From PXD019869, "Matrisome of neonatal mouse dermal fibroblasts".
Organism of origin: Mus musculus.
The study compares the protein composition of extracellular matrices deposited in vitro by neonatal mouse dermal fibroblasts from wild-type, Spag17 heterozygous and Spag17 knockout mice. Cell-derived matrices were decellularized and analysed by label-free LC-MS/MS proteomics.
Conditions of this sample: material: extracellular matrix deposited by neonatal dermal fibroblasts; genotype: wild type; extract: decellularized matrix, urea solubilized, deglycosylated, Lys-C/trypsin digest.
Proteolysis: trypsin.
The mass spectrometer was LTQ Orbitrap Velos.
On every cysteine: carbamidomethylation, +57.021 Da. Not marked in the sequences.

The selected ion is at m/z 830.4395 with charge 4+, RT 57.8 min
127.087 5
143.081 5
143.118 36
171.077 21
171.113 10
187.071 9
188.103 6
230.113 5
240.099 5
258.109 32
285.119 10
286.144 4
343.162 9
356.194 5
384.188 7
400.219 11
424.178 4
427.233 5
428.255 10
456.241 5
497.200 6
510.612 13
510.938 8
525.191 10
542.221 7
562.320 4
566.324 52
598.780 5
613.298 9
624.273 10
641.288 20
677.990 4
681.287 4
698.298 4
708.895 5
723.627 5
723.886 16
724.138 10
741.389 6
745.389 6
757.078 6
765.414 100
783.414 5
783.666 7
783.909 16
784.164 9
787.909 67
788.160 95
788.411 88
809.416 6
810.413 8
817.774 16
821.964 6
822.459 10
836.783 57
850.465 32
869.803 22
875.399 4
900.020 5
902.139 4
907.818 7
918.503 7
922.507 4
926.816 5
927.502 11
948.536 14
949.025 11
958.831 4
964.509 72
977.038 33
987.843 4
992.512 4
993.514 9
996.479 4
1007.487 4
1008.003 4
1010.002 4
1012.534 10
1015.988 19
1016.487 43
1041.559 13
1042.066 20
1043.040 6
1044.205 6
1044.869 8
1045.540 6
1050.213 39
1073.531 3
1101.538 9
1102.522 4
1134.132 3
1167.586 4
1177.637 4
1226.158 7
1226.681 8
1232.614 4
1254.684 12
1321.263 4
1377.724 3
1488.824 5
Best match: GLP[Oxidation]GSP[Oxidation]GNVGPSGKEGPVGLP[Oxidation]GIDGRPGPIGPAGPR (80%); something unlisted (20%)
Precursor neutral mass: 3317.729 Da
Fragment ions: y10 = 918.503 | y12++ = 566.324 | y15++ = 708.895 | y16++ = 765.414 | y16+++ = 510.612 | y17++ = 821.964 | y18++ = 850.465 | y20++ = 948.536 | y21++ = 977.038 | y22++ = 1041.559 | y24++ = 1134.132 | y25++ = 1177.637 | y26++ = 1226.158 | y26+++ = 817.774 | y27++ = 1254.684 | y27+++ = 836.783 | y28+++ = 869.803 | y29+++ = 907.818 | y30+++ = 926.816 | y31+++ = 964.509 | y32+++ = 993.514 | y33+++ = 1012.534 | y34+++ = 1050.213 | y34++++ = 787.909 | b2 = 171.113 | b18++ = 810.413 | a2 = 143.118 | int(P[Oxidation]G-CO) = 143.081 | int(P[Oxidation]G) = 171.077 | int(EG) = 187.071 | int(P[Oxidation]GS-H2O) = 240.099 | int(P[Oxidation]GS) = 258.109 | int(P[Oxidation]GN) = 285.119 | int(GIDG) = 343.162 | int(P[Oxidation]GNV) = 384.188 | int(P[Oxidation]GSP[Oxidation]GN) = 542.221 | y34++++ iso1 = 788.160 | y34++++ iso2 = 788.411 | y17++ iso1 = 822.459 | y22++ iso1 = 1042.066